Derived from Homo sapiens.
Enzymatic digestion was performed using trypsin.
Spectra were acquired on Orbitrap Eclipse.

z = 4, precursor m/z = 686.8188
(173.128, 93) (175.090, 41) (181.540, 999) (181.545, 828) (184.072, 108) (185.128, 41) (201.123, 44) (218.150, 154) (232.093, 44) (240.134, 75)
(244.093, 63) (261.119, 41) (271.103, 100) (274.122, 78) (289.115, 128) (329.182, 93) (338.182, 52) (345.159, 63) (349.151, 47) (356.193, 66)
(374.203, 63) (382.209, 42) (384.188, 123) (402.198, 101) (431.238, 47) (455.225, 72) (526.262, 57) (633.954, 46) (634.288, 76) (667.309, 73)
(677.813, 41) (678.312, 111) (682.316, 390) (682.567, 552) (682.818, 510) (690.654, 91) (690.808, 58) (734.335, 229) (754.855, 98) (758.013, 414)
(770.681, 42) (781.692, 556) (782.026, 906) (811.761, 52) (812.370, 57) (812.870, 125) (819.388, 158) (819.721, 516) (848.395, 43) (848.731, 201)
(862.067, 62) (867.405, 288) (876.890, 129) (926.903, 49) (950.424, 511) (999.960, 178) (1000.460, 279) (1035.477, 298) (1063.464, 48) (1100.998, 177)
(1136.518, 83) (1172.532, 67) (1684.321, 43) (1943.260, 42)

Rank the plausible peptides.
GSGSLAAMAVFEDKFRPDMEEEEAK
Assignment confidence: 99%

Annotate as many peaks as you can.
184.072: b3-H2O, 185.128: int LA, 201.123: y2-NH3, 218.150: y2, 232.093: int SGS, 261.119: a4, 271.103: b4-H2O, 274.122: int AAM, 289.115: b4, 329.182: y3-H2O, 345.159: int AAMA, 374.203: a5, 384.188: b5-H2O, 402.198: b5, 455.225: b6-H2O, 526.262: b7-H2O, 633.954: y15+++, 634.288: y15+++ isotope, 682.316: p-H2O++++, 682.567: p-NH3++++, 682.818: p-NH3++++ isotope, 690.654: y17+++, 690.808: y11++, 754.855: y12++, 758.013: y19+++, 781.692: y20+++, 782.026: y20+++ isotope, 812.370: y13++, 819.388: y21+++, 848.395: y22+++, 867.405: y23+++, 876.890: y14++, 950.424: y15++, 999.960: y16++, 1000.460: y16++ isotope, 1035.477: y17++, 1100.998: y18++, 1136.518: y19++

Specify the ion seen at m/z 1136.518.
That peak, m/z 1136.518, is y19++: the last 19 residues (AMAVFEDKFRPDMEEEEAK), charge 2+.

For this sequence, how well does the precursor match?
From the calculated m/z, 686.8190, an error of -0.3 ppm follows.